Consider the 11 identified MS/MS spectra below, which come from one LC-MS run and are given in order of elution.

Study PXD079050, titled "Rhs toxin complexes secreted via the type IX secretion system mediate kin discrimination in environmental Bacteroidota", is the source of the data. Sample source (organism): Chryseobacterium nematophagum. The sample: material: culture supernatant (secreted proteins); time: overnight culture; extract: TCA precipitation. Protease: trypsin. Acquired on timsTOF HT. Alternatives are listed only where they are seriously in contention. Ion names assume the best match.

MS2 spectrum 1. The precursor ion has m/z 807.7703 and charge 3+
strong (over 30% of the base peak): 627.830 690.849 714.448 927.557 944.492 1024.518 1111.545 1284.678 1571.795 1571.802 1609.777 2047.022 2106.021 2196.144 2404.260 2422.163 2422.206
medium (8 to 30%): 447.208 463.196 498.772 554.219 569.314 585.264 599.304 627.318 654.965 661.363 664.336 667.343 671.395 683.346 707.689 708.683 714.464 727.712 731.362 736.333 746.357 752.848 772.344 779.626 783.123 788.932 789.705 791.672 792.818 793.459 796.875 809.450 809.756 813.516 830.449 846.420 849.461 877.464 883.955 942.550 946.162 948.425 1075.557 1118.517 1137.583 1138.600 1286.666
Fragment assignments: [(714.448, "y6"), (813.516, "y7"), (927.557, "y8"), (1284.678, "y11"), (830.449, "y14^2"), (877.464, "b8"), (1024.518, "b9"), (1137.583, "b10"), (569.314, "b10^2"), (690.849, "b12^2"), (849.461, "a8")]
Best hit: VAQNHVIDFINENNVDVLLVR 0.90

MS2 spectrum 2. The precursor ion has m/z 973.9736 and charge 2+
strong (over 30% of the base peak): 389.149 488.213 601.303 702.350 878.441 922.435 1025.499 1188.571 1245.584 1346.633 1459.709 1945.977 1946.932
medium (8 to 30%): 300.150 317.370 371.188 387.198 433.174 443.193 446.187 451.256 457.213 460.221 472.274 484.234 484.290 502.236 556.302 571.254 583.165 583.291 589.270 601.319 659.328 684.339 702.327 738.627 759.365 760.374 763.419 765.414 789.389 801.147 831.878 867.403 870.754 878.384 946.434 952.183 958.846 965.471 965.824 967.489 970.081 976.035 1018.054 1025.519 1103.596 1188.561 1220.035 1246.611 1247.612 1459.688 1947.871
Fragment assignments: [(763.419, "y6"), (878.441, "y7"), (1025.499, "y8"), (1188.571, "y9"), (1245.584, "y10"), (1346.633, "y11"), (1459.709, "y12"), (389.149, "b4"), (488.213, "b5"), (601.303, "b6"), (702.350, "b7"), (759.365, "b8"), (922.435, "b9"), (583.291, "b6-H2O"), (684.339, "b7-H2O"), (460.221, "a5"), (965.471, "prec-NH3^2"), (1946.932, "prec")]
Best hit: GMAEVITGYFDVNIDFR 0.99

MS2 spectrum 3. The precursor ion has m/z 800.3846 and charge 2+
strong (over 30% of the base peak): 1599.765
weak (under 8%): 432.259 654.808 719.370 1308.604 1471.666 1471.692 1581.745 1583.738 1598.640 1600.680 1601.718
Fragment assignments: [(432.259, "y3"), (719.370, "y6"), (1308.604, "y11"), (654.808, "y11^2"), (1471.666, "y12"), (1599.765, "prec")]
Best hit: KYMAQQMATDKER 0.90

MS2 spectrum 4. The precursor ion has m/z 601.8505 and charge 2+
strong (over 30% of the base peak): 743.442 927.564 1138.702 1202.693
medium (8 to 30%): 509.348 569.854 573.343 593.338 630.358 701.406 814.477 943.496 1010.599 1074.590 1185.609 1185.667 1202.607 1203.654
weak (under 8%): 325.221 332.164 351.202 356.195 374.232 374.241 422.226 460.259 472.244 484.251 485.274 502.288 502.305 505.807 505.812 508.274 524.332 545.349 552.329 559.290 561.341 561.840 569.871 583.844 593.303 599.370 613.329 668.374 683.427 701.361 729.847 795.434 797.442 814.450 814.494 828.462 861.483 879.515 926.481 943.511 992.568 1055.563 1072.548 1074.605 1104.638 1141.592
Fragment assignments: [(460.259, "b4"), (573.343, "b5"), (630.358, "b6"), (743.442, "b7"), (814.494, "b8"), (509.348, "b5-CH4SO"), (613.329, "b6-NH3"), (545.349, "a5"), (569.854, "prec-CH4SO^2"), (593.338, "prec-NH3^2"), (1202.693, "prec")]
Best hit: M(ox)AKIIGIANQK 0.95

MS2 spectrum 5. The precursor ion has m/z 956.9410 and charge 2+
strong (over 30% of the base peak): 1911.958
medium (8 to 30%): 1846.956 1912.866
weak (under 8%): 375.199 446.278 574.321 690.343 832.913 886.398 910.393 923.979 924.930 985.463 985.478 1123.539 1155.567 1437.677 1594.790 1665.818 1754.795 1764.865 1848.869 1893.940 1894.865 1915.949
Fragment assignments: [(886.398, "y7"), (985.463, "y8"), (1155.567, "y10"), (1754.795, "y15"), (910.393, "b9-H2O"), (1912.866, "prec")]
Best hit: ASYTSM(ox)TAVVFSDDM(ox)KK 0.90

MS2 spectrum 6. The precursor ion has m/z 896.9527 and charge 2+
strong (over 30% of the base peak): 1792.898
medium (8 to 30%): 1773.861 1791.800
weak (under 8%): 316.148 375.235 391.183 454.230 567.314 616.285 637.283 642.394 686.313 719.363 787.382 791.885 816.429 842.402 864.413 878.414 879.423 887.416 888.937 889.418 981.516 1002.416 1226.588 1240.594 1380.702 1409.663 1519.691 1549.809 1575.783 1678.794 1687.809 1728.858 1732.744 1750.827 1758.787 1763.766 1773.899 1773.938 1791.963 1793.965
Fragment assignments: [(391.183, "y3"), (719.363, "y6"), (1226.588, "y10"), (1549.809, "y13"), (454.230, "b4"), (567.314, "b5"), (864.413, "y7-H2O"), (1792.898, "prec")]
Best hit: ENPLLKDTYNTIDEK 0.90

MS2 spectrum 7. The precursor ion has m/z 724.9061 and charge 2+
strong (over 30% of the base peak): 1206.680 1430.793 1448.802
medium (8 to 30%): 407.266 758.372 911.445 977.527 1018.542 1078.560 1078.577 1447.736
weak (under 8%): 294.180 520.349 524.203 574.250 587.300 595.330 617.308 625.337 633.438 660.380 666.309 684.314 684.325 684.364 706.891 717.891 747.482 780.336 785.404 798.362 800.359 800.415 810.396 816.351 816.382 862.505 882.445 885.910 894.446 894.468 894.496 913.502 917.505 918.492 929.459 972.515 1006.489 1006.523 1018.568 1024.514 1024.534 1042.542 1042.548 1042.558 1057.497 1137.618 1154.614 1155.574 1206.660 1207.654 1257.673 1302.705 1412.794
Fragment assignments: [(294.180, "y2"), (407.266, "y3"), (520.349, "y4"), (633.438, "y5"), (747.482, "y6"), (862.505, "y7"), (977.527, "y8"), (1078.577, "y9"), (1206.680, "y10"), (660.380, "y11^2"), (587.300, "b5"), (816.382, "b7"), (929.459, "b8"), (1042.542, "b9"), (1302.705, "b11"), (595.330, "y10-NH3^2"), (684.325, "b6-H2O"), (798.362, "b7-H2O"), (911.445, "b8-H2O"), (1024.534, "b9-H2O"), (1137.618, "b10-H2O"), (1448.802, "prec")]
Best hit: ELKTDDNILIFK 0.99

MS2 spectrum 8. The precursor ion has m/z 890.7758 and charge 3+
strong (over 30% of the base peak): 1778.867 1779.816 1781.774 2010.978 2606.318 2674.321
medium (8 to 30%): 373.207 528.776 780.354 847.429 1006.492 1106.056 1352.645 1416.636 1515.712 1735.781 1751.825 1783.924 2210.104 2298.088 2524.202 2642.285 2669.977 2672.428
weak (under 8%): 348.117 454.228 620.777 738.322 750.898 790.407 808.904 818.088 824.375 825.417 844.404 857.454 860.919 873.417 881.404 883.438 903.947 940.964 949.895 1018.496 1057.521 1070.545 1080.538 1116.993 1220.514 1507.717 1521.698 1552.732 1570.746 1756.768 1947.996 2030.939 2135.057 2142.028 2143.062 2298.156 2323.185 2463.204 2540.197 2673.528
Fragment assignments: [(373.207, "y3"), (1416.636, "y11"), (1515.712, "y12"), (2010.978, "y17"), (2210.104, "y19"), (2323.185, "y20"), (818.088, "y21^3"), (348.117, "b3"), (528.776, "b10^2"), (2135.057, "b19"), (2298.088, "b20"), (2524.202, "b22"), (1352.645, "y11-CH4SO")]
Best hit: MSEIAKPALDVVM(ox)DDEVKFYPEK 0.90

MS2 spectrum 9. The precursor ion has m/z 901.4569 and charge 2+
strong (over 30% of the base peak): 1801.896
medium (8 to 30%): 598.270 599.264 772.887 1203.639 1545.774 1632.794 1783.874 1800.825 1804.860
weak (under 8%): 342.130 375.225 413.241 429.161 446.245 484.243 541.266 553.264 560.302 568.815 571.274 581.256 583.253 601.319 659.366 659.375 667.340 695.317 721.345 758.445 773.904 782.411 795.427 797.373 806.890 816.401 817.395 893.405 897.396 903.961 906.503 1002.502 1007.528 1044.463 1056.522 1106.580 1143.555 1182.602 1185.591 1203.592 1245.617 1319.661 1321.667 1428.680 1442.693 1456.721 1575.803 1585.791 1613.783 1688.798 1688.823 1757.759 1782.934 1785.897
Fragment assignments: [(375.225, "y3"), (659.375, "y6"), (758.445, "y7"), (1106.580, "y10"), (1203.639, "y11"), (772.887, "y14^2"), (816.401, "y15^2"), (1688.823, "y16"), (484.243, "b5"), (599.264, "b6"), (897.396, "b9"), (1044.463, "b10"), (1613.783, "y15-H2O"), (581.256, "b6-H2O"), (571.274, "a6"), (1801.896, "prec"), (342.130, "PED internal"), (429.161, "SPED internal")]
Best hit: IGSPEDPSNFVNAVIDK 0.99

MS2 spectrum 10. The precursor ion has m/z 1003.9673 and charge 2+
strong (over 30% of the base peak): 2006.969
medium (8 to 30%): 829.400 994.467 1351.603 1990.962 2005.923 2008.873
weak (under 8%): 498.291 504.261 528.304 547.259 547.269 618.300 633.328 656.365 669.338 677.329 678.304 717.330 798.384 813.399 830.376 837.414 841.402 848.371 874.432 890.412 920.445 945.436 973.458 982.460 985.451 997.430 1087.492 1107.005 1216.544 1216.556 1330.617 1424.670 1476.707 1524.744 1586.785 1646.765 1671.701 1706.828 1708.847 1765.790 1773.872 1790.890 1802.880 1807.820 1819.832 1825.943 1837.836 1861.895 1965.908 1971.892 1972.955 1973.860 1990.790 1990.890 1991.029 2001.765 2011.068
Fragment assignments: [(504.261, "y4"), (618.300, "y5"), (829.400, "y7"), (973.458, "y9"), (1087.492, "y10"), (1216.544, "y11"), (1646.765, "y14"), (547.269, "b4"), (678.304, "b5"), (920.445, "b7")]
Best hit: NVFWMLENGSPNNPTMR 0.90

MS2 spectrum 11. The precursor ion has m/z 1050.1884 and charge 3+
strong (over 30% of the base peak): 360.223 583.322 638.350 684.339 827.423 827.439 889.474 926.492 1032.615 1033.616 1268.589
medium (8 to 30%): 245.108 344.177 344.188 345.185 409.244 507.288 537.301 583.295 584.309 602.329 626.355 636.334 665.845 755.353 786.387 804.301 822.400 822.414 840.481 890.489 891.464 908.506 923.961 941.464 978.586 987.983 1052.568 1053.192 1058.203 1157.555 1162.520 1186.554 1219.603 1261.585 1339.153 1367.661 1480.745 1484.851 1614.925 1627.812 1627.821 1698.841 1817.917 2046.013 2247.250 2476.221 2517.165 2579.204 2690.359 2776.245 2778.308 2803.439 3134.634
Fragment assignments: [(360.223, "y3"), (507.288, "y4"), (889.474, "y8"), (755.353, "b6"), (1268.589, "b11"), (1367.661, "b12"), (1480.745, "b13"), (1627.812, "b14"), (1698.841, "b15"), (1157.555, "y11-NH3")]
Best hit: FFMSLEDAVDLVLFAFENGNPGDLFVNK 0.90